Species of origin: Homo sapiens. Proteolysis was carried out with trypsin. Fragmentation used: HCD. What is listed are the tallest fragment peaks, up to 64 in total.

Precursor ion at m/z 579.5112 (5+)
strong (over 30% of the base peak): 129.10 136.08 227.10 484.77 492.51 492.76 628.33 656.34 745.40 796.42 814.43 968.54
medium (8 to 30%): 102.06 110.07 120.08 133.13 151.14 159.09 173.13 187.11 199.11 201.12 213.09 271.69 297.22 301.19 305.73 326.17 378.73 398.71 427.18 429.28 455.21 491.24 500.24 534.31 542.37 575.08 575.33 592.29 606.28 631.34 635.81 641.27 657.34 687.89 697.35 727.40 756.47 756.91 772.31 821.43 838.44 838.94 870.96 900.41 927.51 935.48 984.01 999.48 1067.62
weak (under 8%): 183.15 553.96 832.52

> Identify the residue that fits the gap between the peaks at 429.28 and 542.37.
The gap amounts to 113.09; the matching residue is leucine or isoleucine (L/I) at residue mass 113.08.

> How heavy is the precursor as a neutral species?
Neutral mass: 2892.520 Da; formula: (m/z − 1.00728) × 5.

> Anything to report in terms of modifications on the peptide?
None.

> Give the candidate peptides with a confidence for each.
  LKGDVDVSLPEVEGEMKVPDVDIKGPK (confidence 99%)

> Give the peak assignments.
301.19 is y3; 429.28 is y4; 542.37 is y5; 271.69 is y5²⁺; 756.47 is y7; 378.73 is y7²⁺; 968.54 is y9; 484.77 is y9²⁺; 1067.62 is y10; 534.31 is y10²⁺; 756.91 is y14²⁺; 821.43 is y15²⁺; 870.96 is y16²⁺; 935.48 is y17²⁺; 984.01 is y18²⁺; 656.34 is y18³⁺; 628.33 is b6; 727.40 is b7; 814.43 is b8; 927.51 is b9; 129.10 is y1-H2O; 199.11 is b4-NH3²⁺; 796.42 is b8-H2O; 398.71 is b8-H2O²⁺; 173.13 is internal-SL-CO; 187.11 is internal-VS; 201.12 is internal-SL; 213.09 is internal-PD; 227.10 is internal-PE; 326.17 is internal-PEV; 427.18 is internal-PDVD; 455.21 is internal-PEVE; 641.27 is internal-PEVEGE; 102.06 is immonium E

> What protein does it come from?
Neuroblast differentiation-associated protein AHNAK (AHNAK, Q09666), residues 1337 to 1363.

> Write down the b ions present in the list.
b6, b7, b8 and b9.

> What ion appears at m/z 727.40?
The annotation at m/z 727.40 is b7, which stands for the first 7 residues (LKGDVDV), charge 1+.